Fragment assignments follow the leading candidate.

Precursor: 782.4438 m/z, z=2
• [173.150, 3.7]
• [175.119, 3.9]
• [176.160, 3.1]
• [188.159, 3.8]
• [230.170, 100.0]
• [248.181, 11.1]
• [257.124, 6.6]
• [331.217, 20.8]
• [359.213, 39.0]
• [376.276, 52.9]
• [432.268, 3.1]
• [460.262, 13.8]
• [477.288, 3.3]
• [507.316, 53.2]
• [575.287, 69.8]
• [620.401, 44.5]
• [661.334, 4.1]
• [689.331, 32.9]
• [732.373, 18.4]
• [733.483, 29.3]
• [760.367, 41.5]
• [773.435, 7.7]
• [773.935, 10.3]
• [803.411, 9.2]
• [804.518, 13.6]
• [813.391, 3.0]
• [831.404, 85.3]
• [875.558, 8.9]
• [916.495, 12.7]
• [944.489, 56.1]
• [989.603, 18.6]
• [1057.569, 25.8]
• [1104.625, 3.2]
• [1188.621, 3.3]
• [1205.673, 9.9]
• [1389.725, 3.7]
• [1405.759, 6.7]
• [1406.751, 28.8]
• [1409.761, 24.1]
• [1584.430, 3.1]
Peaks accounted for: 230.170 intact tag, 831.404 b6, 575.287 b3, 944.489 b7, 507.316 y2, 376.276 y1, 620.401 y3, 760.367 b5, 359.213 b1, 689.331 b4, 733.483 y4, 1057.569 b8, 331.217 a1, 989.603 y7, 732.373 a5, 460.262 b2, 804.518 y5, 916.495 a7, 773.935 precursor-NH3²⁺, 1205.673 y9, 803.411 a6, 875.558 y6, 773.435 precursor-H2O²⁺, 257.124 int. NAA, 661.334 a4, 1188.621 b9, 1104.625 y8, 432.268 a2, 813.391 b6-H2O
Shortlist:
#1 [+229.1629]-ETDNAAIIMK[+229.1629] - 99%
Molecular formula: C62[13C]8H120N14[15N]2O21S
Mass error: -0.8 ppm
Intensity explained: 89%
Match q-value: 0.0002
Source protein: Glia maturation factor gamma (GMFG, O60234)
Residues: 26-35
Precursor neutral mass: 1562.873 Da
Order taken from the database: none

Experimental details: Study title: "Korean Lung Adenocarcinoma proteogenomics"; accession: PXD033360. The sample was sourced from Homo sapiens. The sample: material: lung tissue; clinical group: never-smoker lung adenocarcinoma without EGFR or ALK alteration; extract: tryptic peptides, high-pH reversed-phase fraction, global proteome; fraction: 9. Digestion protease: trypsin. Spectra from Q Exactive, fragmentation method HCD.